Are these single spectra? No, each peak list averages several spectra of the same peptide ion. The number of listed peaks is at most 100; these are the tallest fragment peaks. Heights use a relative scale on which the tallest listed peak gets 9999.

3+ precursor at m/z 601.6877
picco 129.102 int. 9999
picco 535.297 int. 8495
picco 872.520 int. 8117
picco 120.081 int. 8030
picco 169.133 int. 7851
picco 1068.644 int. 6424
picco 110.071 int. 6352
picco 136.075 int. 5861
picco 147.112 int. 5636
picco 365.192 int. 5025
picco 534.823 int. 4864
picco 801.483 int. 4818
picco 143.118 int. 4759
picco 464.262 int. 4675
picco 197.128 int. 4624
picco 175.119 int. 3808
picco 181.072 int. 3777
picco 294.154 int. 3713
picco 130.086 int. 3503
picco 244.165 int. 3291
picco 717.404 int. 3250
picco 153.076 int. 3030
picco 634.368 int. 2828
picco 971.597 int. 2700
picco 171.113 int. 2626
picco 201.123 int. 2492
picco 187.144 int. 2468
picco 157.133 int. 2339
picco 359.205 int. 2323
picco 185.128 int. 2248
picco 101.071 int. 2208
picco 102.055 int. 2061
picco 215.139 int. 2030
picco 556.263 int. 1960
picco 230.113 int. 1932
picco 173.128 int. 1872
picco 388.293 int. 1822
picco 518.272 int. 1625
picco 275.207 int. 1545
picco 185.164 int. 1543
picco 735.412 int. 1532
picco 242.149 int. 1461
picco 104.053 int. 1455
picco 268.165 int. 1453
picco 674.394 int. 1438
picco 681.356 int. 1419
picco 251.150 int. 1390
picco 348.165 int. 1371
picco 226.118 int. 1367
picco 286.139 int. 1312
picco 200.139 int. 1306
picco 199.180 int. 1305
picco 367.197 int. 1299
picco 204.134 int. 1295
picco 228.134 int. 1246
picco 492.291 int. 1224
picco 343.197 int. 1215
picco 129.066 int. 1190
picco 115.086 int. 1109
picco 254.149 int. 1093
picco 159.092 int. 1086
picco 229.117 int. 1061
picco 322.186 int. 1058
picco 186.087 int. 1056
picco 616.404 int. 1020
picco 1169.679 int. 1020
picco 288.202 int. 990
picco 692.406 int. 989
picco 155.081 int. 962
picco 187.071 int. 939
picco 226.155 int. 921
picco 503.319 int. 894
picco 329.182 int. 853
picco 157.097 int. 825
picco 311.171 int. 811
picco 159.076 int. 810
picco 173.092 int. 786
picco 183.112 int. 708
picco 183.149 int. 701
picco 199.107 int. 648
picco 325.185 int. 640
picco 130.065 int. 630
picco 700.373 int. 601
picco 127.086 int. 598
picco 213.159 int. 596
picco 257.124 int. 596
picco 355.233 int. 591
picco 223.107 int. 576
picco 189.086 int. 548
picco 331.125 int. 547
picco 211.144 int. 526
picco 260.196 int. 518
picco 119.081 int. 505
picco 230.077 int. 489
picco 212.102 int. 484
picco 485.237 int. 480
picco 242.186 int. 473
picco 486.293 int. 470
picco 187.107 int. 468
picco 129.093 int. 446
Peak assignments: imm(Q) (101.07) | imm(H) (110.07) | int(AG) (129.07) | y1-H2O (129.10) | y1-NH3 (130.09) | int(AV-CO) (143.12) | y1 (147.11) | a1 (153.08) | int(LA-CO) (157.13) | int(PV-CO) (169.13) | int(AV) (171.11) | int(VT-CO) (173.13) | b1 (181.07) | int(VT-H2O) (183.11) | int(LA) (185.13) | int(GQ) (186.09) | int(PV) (197.13) | int(TP) (199.11) | int(VT) (201.12) | int(VAG) (228.13) | int(LD) (229.12) | int(QL) (242.15) | int(LK) (242.19) | int(AGQ) (257.12) | int(PVA) (268.17) | y2 (275.21) | b2 (294.15) | int(PVAG) (325.19) | int(LAVA) (355.23) | b7-H2O^2 (359.21) | b3 (365.19) | y3 (388.29) | b4 (464.26) | y9^2 (486.29) | y4 (503.32) | y10^2 (534.82) | b5 (535.30) | y5 (616.40) | b6 (634.37) | b7-H2O (717.40) | b7 (735.41) | y7 (801.48) | y8 (872.52) | y9 (971.60) | y10 (1068.64) | y11 (1169.68)
Assignment: (carb)-HLAVAVTPVAGQLDLKK, 0.99
Modifications: carbamylation on the N-terminus | Formula: C81H139N23O23 | Theoretical neutral mass: 1802.0414 Da | Share of listed intensity explained: 65% | Protein match: Cys-tRNA(Pro)/Cys-tRNA(Cys) deacylase YbaK (ybaK, P0AAR3) | Stretches of unproven order: G11-Q12

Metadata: Sample from Escherichia coli. Fragmentation used: HCD.